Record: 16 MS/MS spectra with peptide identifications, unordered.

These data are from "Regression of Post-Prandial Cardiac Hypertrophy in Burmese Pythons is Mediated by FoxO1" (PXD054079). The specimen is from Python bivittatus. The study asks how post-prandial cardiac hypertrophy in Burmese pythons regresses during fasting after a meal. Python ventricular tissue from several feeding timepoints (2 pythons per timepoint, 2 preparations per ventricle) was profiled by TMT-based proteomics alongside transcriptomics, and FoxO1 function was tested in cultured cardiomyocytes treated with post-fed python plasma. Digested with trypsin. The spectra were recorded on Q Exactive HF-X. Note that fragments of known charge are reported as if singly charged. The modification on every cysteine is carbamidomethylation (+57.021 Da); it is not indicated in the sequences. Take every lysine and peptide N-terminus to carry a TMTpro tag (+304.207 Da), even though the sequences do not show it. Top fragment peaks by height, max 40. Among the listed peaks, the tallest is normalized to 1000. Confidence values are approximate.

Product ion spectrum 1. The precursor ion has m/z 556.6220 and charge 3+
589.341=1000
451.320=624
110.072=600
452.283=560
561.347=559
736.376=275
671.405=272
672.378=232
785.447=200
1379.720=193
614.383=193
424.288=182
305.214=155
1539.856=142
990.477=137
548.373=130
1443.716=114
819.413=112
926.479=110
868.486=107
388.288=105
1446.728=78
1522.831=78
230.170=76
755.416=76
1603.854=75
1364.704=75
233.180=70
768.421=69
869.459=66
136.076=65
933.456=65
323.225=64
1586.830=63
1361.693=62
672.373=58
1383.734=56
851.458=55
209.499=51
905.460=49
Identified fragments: 451.320 = y_1 | 614.383 = y_2 | 671.405 = y_3 | 785.447 = y_4 | 452.283 = b_1 | 589.341 = b_2 | 736.376 = b_3 | 768.421 = y_4-NH3 | 868.486 = y_5-CH4SO | 672.378 = b_3-CH4SO | 819.413 = b_4-CH4SO | 933.456 = b_5-CH4SO | 990.477 = b_6-CH4SO | 424.288 = a_1 | 561.347 = a_2 | 110.072 = imm. H | 136.076 = imm. Y | 305.214 = whole tag
Putative IDs: {"FHM(ox)M(ox)NGYK": "99%"}
Error: -0.9 ppm
Intensity explained: 75%
Organism: Python bivittatus
Measured neutral mass: 1666.844 Da

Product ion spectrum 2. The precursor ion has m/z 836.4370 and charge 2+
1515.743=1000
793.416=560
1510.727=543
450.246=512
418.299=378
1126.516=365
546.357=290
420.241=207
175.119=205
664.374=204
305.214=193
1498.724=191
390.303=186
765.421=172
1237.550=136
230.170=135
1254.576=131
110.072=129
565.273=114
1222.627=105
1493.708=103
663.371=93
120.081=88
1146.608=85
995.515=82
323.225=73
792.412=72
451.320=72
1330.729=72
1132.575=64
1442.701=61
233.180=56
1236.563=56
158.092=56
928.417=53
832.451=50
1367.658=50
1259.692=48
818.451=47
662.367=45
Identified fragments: 175.119 = y_1 | 450.246 = y_4 | 565.273 = y_5 | 928.417 = y_8 | 1126.516 = y_10 | 1254.576 = y_11 | 418.299 = b_1 | 546.357 = b_2 | 1222.627 = b_8 | 158.092 = y_1-NH3 | 1236.563 = y_11-H2O | 1237.550 = y_11-NH3 | 390.303 = a_1 | 120.081 = imm. F | 305.214 = whole tag
Putative IDs: {"IQPTSFEDFAGR": "99%"}
Error: +0.3 ppm
Intensity explained: 41%
Organism: Python bivittatus
Measured neutral mass: 1670.859 Da

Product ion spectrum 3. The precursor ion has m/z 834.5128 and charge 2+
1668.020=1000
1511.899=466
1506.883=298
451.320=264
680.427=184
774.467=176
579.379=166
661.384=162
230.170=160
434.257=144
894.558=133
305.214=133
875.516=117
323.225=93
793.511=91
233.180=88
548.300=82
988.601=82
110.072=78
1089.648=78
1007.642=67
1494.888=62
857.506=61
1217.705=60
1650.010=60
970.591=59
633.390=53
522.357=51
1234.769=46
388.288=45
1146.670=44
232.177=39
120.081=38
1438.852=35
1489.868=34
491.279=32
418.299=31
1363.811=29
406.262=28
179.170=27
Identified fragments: 451.320 = y_1 | 522.357 = y_2 | 579.379 = y_3 | 680.427 = y_4 | 793.511 = y_5 | 894.558 = y_6 | 1007.642 = y_7 | 1234.769 = y_10 | 434.257 = b_1 | 491.279 = b_2 | 548.300 = b_3 | 661.384 = b_4 | 774.467 = b_5 | 875.516 = b_6 | 988.601 = b_7 | 1089.648 = b_8 | 1146.670 = b_9 | 1217.705 = b_10 | 857.506 = b_6-H2O | 970.591 = b_7-H2O | 406.262 = a_1 | 633.390 = a_4 | 1668.020 = prec | 305.214 = whole tag
Putative IDs: {"EGGLLTLTGAK": "99%"}
Error: -0.3 ppm
Intensity explained: 68%
Organism: Python bivittatus
Measured neutral mass: 1667.011 Da

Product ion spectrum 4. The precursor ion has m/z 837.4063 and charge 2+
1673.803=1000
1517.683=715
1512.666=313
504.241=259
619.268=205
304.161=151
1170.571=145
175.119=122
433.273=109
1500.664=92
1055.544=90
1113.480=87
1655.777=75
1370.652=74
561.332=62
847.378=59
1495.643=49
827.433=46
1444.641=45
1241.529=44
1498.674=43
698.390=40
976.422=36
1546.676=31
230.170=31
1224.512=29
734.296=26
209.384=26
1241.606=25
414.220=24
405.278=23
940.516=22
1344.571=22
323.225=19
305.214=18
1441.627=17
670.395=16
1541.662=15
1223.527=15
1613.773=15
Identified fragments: 175.119 = y_1 | 304.161 = y_2 | 504.241 = y_4 | 619.268 = y_5 | 734.296 = y_6 | 847.378 = y_7 | 976.422 = y_8 | 1113.480 = y_9 | 1241.529 = y_10 | 433.273 = b_1 | 561.332 = b_2 | 698.390 = b_3 | 827.433 = b_4 | 940.516 = b_5 | 1055.544 = b_6 | 1170.571 = b_7 | 1241.606 = b_8 | 1370.652 = b_9 | 1223.527 = y_10-H2O | 1224.512 = y_10-NH3 | 405.278 = a_1 | 670.395 = a_3 | 1673.803 = prec | 305.214 = whole tag
Putative IDs: {"QQHELDDAEER": "99%"}
Error: +0.2 ppm
Intensity explained: 64%
Organism: Python bivittatus
Measured neutral mass: 1672.798 Da

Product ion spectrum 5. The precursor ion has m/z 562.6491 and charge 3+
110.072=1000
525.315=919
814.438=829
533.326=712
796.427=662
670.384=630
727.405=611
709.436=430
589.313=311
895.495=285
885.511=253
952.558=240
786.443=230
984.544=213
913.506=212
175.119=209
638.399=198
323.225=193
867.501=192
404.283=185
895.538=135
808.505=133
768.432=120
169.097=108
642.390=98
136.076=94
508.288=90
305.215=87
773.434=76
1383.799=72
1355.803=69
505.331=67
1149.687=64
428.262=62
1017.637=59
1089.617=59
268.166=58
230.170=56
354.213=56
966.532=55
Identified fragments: 175.119 = y_1 | 589.313 = y_5 | 773.434 = y_7 | 404.283 = b_1 | 533.326 = b_2 | 670.384 = b_3 | 727.405 = b_4 | 814.438 = b_5 | 913.506 = b_6 | 984.544 = b_7 | 428.262 = y_4-CH4SO | 525.315 = y_5-CH4SO | 638.399 = y_6-CH4SO | 709.436 = y_7-CH4SO | 808.505 = y_8-CH4SO | 895.538 = y_9-CH4SO | 952.558 = y_10-CH4SO | 1089.617 = y_11-CH4SO | 796.427 = b_5-H2O | 895.495 = b_6-H2O | 966.532 = b_7-H2O | 505.331 = a_2 | 642.390 = a_3 | 786.443 = a_5 | 885.511 = a_6 | 169.097 = internal-PA | 268.166 = internal-PAV | 110.072 = imm. H | 305.215 = whole tag
Putative IDs: {"VEHGSVALPAVM(ox)R": "99%"}
Error: -0.0 ppm
Intensity explained: 89%
Organism: Python bivittatus
Measured neutral mass: 1684.925 Da

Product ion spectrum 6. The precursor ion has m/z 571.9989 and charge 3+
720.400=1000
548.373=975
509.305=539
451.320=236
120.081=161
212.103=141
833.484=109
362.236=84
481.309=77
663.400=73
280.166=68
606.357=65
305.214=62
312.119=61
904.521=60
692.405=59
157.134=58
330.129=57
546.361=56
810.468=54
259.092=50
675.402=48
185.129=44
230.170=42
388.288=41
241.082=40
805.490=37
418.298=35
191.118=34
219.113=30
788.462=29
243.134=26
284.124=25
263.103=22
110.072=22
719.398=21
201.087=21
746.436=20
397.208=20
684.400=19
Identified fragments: 451.320 = y_1 | 548.373 = y_2 | 663.400 = y_3 | 810.468 = y_4 | 362.236 = b_1 | 509.305 = b_2 | 606.357 = b_3 | 720.400 = b_4 | 833.484 = b_5 | 904.521 = b_6 | 481.309 = a_2 | 692.405 = a_4 | 805.490 = a_5 | 157.134 = internal-IA-CO | 185.129 = internal-IA | 191.118 = internal-AF-CO | 212.103 = internal-PN | 219.113 = internal-AF | 263.103 = internal-FD | 120.081 = imm. F | 305.214 = whole tag
Putative IDs: {"GFPNIAFDPK": "99%"}
Error: +0.1 ppm
Intensity explained: 85%
Organism: Python bivittatus
Measured neutral mass: 1712.975 Da

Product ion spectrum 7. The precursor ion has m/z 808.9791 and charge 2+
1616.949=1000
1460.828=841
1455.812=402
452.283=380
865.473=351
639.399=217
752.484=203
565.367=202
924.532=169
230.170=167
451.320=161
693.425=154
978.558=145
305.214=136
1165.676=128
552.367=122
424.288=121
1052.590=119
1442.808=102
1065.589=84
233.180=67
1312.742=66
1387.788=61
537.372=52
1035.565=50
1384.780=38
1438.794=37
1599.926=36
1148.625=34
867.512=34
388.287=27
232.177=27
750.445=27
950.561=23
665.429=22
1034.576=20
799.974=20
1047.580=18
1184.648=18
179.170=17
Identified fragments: 451.320 = y_1 | 552.367 = y_2 | 639.399 = y_3 | 752.484 = y_4 | 867.512 = y_5 | 924.532 = y_6 | 1052.590 = y_7 | 1165.676 = y_8 | 452.283 = b_1 | 565.367 = b_2 | 693.425 = b_3 | 750.445 = b_4 | 865.473 = b_5 | 978.558 = b_6 | 1065.589 = b_7 | 1034.576 = y_7-H2O | 1035.565 = y_7-NH3 | 1047.580 = b_7-H2O | 1148.625 = b_8-H2O | 424.288 = a_1 | 537.372 = a_2 | 665.429 = a_3 | 950.561 = a_6 | 799.974 = prec-H2O^2+ | 1616.949 = prec | 305.214 = whole tag
Putative IDs: {"FIQGDISTK": "99%"}
Error: +0.4 ppm
Intensity explained: 68%
Organism: Python bivittatus
Measured neutral mass: 1615.944 Da

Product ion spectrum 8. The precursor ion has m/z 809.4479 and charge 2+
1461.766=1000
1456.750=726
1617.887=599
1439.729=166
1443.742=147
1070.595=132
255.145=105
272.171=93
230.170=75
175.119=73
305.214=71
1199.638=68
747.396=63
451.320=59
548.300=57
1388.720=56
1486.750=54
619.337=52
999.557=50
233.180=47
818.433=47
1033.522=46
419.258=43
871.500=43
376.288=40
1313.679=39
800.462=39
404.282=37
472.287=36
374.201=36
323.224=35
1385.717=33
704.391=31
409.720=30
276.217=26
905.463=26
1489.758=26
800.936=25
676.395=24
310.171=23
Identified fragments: 175.119 = y_1 | 272.171 = y_2 | 472.287 = y_4 | 800.462 = y_7 | 871.500 = y_8 | 999.557 = y_9 | 1070.595 = y_10 | 1199.638 = y_11 | 419.258 = b_1 | 548.300 = b_2 | 619.337 = b_3 | 747.396 = b_4 | 818.433 = b_5 | 905.463 = b_6 | 1033.522 = b_7 | 255.145 = y_2-NH3 | 800.936 = prec-NH3^2+ | 1617.887 = prec | 305.214 = whole tag
Putative IDs: {"NEAQASQISLPR": "99%"}
Error: +0.4 ppm
Intensity explained: 38%
Organism: Python bivittatus
Measured neutral mass: 1616.881 Da

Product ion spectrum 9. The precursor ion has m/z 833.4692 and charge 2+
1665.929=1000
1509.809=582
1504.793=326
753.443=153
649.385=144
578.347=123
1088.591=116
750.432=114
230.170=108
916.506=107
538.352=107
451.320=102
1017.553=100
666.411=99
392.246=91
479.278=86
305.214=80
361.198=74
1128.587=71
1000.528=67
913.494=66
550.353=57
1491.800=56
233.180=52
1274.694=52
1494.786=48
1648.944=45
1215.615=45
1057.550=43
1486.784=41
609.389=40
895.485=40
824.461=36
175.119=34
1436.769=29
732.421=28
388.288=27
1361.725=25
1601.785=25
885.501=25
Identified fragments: 451.320 = y_1 | 538.352 = y_2 | 609.389 = y_3 | 666.411 = y_4 | 753.443 = y_5 | 916.506 = y_6 | 1017.553 = y_7 | 1088.591 = y_8 | 1274.694 = y_10 | 392.246 = b_1 | 479.278 = b_2 | 578.347 = b_3 | 649.385 = b_4 | 750.432 = b_5 | 913.494 = b_6 | 1000.528 = b_7 | 1057.550 = b_8 | 1128.587 = b_9 | 1215.615 = b_10 | 732.421 = b_5-H2O | 895.485 = b_6-H2O | 550.353 = a_3 | 885.501 = a_6 | 824.461 = prec-H2O^2+ | 1665.929 = prec | 305.214 = whole tag
Putative IDs: {"SSVATYSGASK": "99%"}
Error: +0.5 ppm
Intensity explained: 67%
Organism: Python bivittatus
Measured neutral mass: 1664.924 Da

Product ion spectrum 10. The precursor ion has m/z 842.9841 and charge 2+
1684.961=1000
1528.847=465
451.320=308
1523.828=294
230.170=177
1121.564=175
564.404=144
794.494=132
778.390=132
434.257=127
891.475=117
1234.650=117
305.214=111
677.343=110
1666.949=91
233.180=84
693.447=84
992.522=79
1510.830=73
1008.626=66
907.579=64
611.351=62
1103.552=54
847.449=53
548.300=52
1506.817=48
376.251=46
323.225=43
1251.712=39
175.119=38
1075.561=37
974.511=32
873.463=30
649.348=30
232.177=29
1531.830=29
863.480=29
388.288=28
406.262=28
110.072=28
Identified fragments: 451.320 = y_1 | 564.404 = y_2 | 693.447 = y_3 | 794.494 = y_4 | 907.579 = y_5 | 1008.626 = y_6 | 1251.712 = y_8 | 434.257 = b_1 | 548.300 = b_2 | 677.343 = b_3 | 778.390 = b_4 | 891.475 = b_5 | 992.522 = b_6 | 1121.564 = b_7 | 1234.650 = b_8 | 873.463 = b_5-H2O | 974.511 = b_6-H2O | 1103.552 = b_7-H2O | 406.262 = a_1 | 649.348 = a_3 | 863.480 = a_5 | 1684.961 = prec | 305.214 = whole tag
Putative IDs: {"ENETLTEIK": "99%"}
Error: -0.2 ppm
Intensity explained: 65%
Organism: Python bivittatus
Measured neutral mass: 1683.954 Da

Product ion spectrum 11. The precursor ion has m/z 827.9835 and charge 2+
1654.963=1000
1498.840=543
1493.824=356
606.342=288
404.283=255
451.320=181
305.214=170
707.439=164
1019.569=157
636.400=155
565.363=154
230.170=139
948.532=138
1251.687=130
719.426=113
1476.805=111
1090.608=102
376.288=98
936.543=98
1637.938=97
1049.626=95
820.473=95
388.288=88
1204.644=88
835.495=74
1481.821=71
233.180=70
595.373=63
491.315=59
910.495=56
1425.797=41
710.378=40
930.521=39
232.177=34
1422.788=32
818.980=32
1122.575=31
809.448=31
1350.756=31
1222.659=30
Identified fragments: 451.320 = y_1 | 565.363 = y_2 | 636.400 = y_3 | 707.439 = y_4 | 835.495 = y_5 | 936.543 = y_6 | 1049.626 = y_7 | 1251.687 = y_9 | 404.283 = b_1 | 491.315 = b_2 | 606.342 = b_3 | 719.426 = b_4 | 820.473 = b_5 | 948.532 = b_6 | 1019.569 = b_7 | 1090.608 = b_8 | 1204.644 = b_9 | 930.521 = b_6-H2O | 376.288 = a_1 | 818.980 = prec-H2O^2+ | 1654.963 = prec | 305.214 = whole tag
Putative IDs: {"VSDLTQAANK": "99%"}
Error: -1.3 ppm
Intensity explained: 66%
Organism: Python bivittatus
Measured neutral mass: 1653.952 Da

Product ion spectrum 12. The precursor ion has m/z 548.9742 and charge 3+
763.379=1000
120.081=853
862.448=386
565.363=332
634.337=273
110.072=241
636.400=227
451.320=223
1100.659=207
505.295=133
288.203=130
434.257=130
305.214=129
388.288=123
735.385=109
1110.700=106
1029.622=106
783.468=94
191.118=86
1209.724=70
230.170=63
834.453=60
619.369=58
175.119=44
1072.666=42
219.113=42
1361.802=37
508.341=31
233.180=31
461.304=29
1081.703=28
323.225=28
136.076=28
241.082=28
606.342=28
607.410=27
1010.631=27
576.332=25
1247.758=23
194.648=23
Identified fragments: 451.320 = y_1 | 565.363 = y_2 | 636.400 = y_3 | 783.468 = y_4 | 434.257 = b_1 | 505.295 = b_2 | 634.337 = b_3 | 763.379 = b_4 | 862.448 = b_5 | 619.369 = y_3-NH3 | 735.385 = a_4 | 834.453 = a_5 | 191.118 = internal-FA-CO | 219.113 = internal-FA | 120.081 = imm. F | 305.214 = whole tag
Putative IDs: {"EAEEVFANK": "99%"}
Error: -0.5 ppm
Intensity explained: 73%
Organism: Python bivittatus
Measured neutral mass: 1643.901 Da

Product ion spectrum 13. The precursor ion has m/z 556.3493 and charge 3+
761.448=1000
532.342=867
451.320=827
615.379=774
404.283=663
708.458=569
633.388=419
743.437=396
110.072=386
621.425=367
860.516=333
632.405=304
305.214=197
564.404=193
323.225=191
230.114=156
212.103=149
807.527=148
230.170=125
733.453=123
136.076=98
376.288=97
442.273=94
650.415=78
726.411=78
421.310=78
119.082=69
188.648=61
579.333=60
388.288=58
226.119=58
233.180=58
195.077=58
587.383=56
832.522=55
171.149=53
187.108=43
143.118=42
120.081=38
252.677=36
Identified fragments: 451.320 = y_1 | 564.404 = y_2 | 621.425 = y_3 | 708.458 = y_4 | 807.527 = y_5 | 404.283 = b_1 | 532.342 = b_2 | 633.388 = b_3 | 761.448 = b_4 | 860.516 = b_5 | 615.379 = b_3-H2O | 743.437 = b_4-H2O | 376.288 = a_1 | 733.453 = a_4 | 832.522 = a_5 | 187.108 = internal-VS | 212.103 = internal-QT-H2O | 230.114 = internal-QT | 305.214 = whole tag
Putative IDs: {"VQTQVVSGLK": "99%"}
Error: -0.8 ppm
Intensity explained: 78%
Organism: Python bivittatus
Measured neutral mass: 1666.026 Da

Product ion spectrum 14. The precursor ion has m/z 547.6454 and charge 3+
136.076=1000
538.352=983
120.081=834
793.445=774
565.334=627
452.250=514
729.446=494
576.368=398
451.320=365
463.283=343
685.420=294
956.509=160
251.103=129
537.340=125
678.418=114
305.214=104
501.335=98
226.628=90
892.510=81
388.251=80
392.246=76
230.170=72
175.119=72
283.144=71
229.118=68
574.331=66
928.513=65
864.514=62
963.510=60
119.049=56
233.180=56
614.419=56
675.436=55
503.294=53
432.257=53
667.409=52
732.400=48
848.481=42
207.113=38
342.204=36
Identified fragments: 451.320 = y_1 | 538.352 = y_2 | 685.420 = y_3 | 848.481 = y_4 | 963.510 = y_5 | 452.250 = b_1 | 565.334 = b_2 | 678.418 = b_3 | 793.445 = b_4 | 956.509 = b_5 | 667.409 = y_3-H2O | 501.335 = b_2-CH4SO | 614.419 = b_3-CH4SO | 729.446 = b_4-CH4SO | 892.510 = b_5-CH4SO | 537.340 = a_2 | 928.513 = a_5 | 229.118 = internal-LD | 342.204 = internal-LLD | 120.081 = imm. F | 136.076 = imm. Y | 305.214 = whole tag
Putative IDs: {"M(ox)LLDYFSK": "99%"}
Error: +0.2 ppm
Intensity explained: 79%
Organism: Python bivittatus
Measured neutral mass: 1639.914 Da

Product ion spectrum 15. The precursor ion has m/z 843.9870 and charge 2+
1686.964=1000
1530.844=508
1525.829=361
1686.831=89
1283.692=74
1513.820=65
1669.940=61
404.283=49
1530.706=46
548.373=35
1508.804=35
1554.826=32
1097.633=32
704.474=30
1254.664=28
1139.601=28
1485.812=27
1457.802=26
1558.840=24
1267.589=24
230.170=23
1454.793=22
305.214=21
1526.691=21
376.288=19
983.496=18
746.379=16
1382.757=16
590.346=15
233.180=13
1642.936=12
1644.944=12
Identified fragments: 548.373 = y_2 | 704.474 = y_3 | 1097.633 = y_6 | 1283.692 = y_8 | 404.283 = b_1 | 590.346 = b_3 | 983.496 = b_6 | 1139.601 = b_7 | 376.288 = a_1 | 1686.964 = prec | 305.214 = whole tag
Putative IDs: {"VGETYERPK": "90%"}
Error: -0.2 ppm
Intensity explained: 47%
Organism: Python bivittatus
Measured neutral mass: 1685.959 Da

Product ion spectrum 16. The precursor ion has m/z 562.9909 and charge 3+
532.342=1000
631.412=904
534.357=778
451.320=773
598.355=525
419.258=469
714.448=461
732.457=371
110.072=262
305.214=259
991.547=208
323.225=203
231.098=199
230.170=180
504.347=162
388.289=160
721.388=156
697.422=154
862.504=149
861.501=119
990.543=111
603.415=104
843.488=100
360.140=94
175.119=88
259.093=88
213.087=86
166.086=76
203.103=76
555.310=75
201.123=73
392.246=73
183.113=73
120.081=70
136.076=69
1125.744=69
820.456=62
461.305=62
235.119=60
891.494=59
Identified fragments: 451.320 = y_1 | 598.355 = y_2 | 697.422 = y_3 | 419.258 = b_1 | 532.342 = b_2 | 631.412 = b_3 | 732.457 = b_4 | 861.501 = b_5 | 990.543 = b_6 | 534.357 = y_2-CH4SO | 714.448 = b_4-H2O | 843.488 = b_5-H2O | 504.347 = a_2 | 603.415 = a_3 | 183.113 = internal-VT-H2O | 201.123 = internal-VT | 203.103 = internal-TE-CO | 213.087 = internal-TE-H2O | 231.098 = internal-TE | 259.093 = internal-EE | 360.140 = internal-TEE | 305.214 = whole tag
Putative IDs: {"NLVTEEVM(ox)K": "99%"}
Error: -0.6 ppm
Intensity explained: 77%
Organism: Python bivittatus
Measured neutral mass: 1685.951 Da